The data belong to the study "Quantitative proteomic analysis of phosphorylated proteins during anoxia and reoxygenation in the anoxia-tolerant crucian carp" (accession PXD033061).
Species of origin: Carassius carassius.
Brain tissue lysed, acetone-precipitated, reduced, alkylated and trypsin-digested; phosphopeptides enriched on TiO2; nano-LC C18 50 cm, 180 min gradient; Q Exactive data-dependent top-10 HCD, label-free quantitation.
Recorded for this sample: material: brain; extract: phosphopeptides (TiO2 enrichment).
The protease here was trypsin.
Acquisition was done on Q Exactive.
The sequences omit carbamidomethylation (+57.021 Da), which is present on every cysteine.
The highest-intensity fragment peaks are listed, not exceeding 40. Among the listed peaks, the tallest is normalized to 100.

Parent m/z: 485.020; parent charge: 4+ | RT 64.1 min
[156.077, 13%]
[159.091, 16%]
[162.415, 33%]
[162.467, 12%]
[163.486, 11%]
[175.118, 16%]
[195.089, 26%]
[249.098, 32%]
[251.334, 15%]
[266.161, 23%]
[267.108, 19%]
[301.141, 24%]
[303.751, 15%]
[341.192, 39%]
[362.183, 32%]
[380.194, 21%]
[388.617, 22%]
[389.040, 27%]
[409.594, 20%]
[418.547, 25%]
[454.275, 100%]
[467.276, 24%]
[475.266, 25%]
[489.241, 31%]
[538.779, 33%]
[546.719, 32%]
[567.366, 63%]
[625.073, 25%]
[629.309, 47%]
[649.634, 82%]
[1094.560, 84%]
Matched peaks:
  341.192 y3 +GHK
  454.275 y4 +I
  567.366 y5 +L
  267.108 b2 +EH
  380.194 b3 +I
  1094.560 b9
  629.309 b10(2+) +Y
  266.161 y2-18
  249.098 b2-18
  362.183 b3-18
  475.266 b4-18
  489.241 b8-18(2+)
  538.779 b9-18(2+)
  195.089 int(GH)
Candidate: EHILPHHMVYILIGHK, 90%
Formula: C91H141N25O20S
Explained intensity: 58%
Backbone bonds with an ion: 7 of 15
Protein: Ras-related protein Rab-39B (LOC113119072, A0A6P6RF66)
Position in protein: 151-166